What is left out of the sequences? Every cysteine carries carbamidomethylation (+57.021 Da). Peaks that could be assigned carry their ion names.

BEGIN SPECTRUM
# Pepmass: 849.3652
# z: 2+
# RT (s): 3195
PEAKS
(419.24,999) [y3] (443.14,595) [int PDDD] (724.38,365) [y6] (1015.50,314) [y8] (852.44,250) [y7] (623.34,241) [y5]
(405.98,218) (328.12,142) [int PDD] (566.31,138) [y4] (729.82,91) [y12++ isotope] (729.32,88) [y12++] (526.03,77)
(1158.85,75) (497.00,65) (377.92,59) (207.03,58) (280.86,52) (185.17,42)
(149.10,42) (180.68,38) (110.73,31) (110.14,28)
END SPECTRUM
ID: [-17.0265]-QEPDDDYQTGFPFR
Confidence: 0.99
Formula: C76H100N18O27
Precursor mass error: +9.0 ppm
Taxon: Homo sapiens

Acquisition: The sample comes from Homo sapiens. Fragmentation method: HCD.